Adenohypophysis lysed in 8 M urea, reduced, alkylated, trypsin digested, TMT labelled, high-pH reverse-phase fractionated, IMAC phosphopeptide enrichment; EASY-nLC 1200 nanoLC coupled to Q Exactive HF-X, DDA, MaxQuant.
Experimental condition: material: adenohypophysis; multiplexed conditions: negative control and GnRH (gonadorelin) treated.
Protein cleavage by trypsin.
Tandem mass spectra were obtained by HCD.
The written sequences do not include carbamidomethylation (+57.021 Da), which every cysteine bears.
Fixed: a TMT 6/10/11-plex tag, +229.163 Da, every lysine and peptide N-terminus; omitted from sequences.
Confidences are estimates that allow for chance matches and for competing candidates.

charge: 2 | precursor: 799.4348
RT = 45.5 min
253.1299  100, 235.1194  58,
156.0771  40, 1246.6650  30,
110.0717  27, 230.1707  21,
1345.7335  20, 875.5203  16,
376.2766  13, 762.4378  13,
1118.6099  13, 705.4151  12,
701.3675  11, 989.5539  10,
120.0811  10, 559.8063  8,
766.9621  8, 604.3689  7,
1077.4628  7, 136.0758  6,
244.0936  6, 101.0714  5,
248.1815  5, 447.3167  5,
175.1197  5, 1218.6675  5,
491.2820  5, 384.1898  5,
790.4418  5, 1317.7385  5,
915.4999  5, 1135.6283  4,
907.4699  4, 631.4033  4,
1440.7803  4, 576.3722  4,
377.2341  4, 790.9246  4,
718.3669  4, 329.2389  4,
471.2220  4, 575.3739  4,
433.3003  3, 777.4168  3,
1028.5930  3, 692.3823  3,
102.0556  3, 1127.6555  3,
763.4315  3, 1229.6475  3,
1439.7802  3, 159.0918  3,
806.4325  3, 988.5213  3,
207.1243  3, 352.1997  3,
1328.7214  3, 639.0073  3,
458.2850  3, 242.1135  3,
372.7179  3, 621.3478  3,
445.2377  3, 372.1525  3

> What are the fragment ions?
| m/z | ion |
|---|---|
| 156.08 | y1 |
| 253.13 | y2 |
| 352.20 | y3 |
| 491.28 | b2 |
| 604.37 | b3 |
| 705.42 | b4 |
| 762.44 | b5 |
| 875.52 | b6 |
| 1118.61 | b8 |
| 1246.67 | b9 |
| 1345.73 | b10 |
| 235.12 | y2-H2O |
| 1229.65 | b9-NH3 |
| 576.37 | a3 |
| 1218.67 | a9 |
| 1317.74 | a10 |
| 790.92 | parent-NH3^2 |
| 244.09 | int NE |
| 372.15 | int NEQ |
| 471.22 | int NEQV |
| 101.07 | Imm-Q |
| 102.06 | Imm-E |
| 110.07 | Imm-H |
| 120.08 | Imm-F |
| 230.17 | intact tag |

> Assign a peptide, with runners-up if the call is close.
* FNLTGLNEQVPH (0.99)

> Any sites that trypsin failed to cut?
Zero.

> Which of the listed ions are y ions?
y1, y2 and y3.

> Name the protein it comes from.
Casein kinase II subunit beta (Csnk2b, P67874), residues 34 to 45 (not unique: other genes encoding it, 1).

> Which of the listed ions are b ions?
b2, b3, b4, b5, b6, b8, b9 and b10.